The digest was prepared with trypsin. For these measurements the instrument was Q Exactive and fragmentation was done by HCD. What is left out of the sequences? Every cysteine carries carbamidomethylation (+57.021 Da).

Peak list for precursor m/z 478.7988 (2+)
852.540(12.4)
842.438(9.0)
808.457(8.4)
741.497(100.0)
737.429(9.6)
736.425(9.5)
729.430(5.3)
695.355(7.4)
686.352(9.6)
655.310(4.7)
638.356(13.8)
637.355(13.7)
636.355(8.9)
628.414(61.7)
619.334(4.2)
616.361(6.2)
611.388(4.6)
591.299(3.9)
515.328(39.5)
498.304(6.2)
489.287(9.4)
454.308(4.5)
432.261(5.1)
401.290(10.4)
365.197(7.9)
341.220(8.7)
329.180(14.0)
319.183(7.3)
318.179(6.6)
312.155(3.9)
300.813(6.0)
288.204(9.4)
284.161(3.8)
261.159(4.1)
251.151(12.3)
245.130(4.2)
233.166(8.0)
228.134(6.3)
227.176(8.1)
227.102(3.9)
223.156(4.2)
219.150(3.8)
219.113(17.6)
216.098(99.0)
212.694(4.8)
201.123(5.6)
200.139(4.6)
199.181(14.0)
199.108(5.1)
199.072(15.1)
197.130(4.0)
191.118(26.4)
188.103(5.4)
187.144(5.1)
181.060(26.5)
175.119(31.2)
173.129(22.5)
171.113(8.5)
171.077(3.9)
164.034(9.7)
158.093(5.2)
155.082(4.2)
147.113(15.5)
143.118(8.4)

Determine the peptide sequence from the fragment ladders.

A precursor at m/z 478.7988 with charge 2+ means a neutral mass of 955.583 Da.

The y ladder begins at 19.018 (water plus a proton) and is read from the C-terminus:
y1 175.119: +156.101 = R
y2 288.204: +113.085 = L/I
y3 401.290: +113.086 = L/I
y4 515.328: +114.038 = N
y5 628.414: +113.086 = L/I
y6 741.497: +113.083 = L/I
Between the last y ion and the whole peptide (MH+): 215.09 = a gap that fits N + T, or Q + S (order open)

b series, N-terminal residue first, counted from a proton (1.007):
b2 216.098: +215.091 = a gap that fits N + T, or Q + S (order open)
b3 329.180: +113.082 = L/I

These steps get as far as {215.091}LLNLLR, leaving the gaps open. Leu and Ile weigh the same, so both are written L.

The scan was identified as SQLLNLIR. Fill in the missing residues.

SQ weighs 215.091, for the gap of 215.091.
The whole peptide comes to 955.581 Da, against 955.583 measured.

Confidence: 99%
Assigned peaks:
175.119	y1
288.204	y2
401.290	y3
515.328	y4
628.414	y5
741.497	y6
216.098	b2
329.180	b3
158.093	y1-NH3
498.304	y4-NH3
611.388	y5-NH3
852.540	y7-NH3
199.072	b2-NH3
312.155	b3-NH3
188.103	a2
199.181	internal-LL-CO
200.139	internal-LN-CO
227.176	internal-LL
228.134	internal-LN
341.220	internal-LLN